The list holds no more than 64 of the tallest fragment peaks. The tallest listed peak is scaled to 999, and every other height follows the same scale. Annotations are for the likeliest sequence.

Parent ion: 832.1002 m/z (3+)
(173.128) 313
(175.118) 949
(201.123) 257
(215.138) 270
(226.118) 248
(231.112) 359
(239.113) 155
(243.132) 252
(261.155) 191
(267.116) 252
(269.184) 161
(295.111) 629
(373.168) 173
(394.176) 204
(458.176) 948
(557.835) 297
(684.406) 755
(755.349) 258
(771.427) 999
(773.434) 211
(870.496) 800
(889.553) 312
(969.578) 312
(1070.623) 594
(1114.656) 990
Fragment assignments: y1 at 175.118, y6 at 684.406, y7 at 771.427, y8 at 870.496, y9 at 969.578, y10 at 1070.623, b2 at 295.111, b3 at 458.176, b2-64 at 231.112, b3-64 at 394.176, a2 at 267.116, int(VT-28) at 173.128, int(VT) at 201.123
Best candidate: M[Oxidation]FYIDPEKGDIVTVVSPALLDR [0.90]
Theoretical neutral mass: 2493.2825 Da | Mass error: -1.5 ppm | Share of listed intensity explained: 68% | Backbone bonds with an ion: 8 of 21 | Precursor neutral mass: 2493.279 Da | Residues the ladder does not order: M1-F2, I4-V12, P17-D21

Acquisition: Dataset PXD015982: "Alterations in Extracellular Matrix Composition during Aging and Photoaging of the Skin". The sample was taken from Homo sapiens. The sample: material: skin, hip; extract: cellular fraction (NaCl/CHAPS). Cleavage enzyme: trypsin. The peptides were measured on LTQ Orbitrap Velos.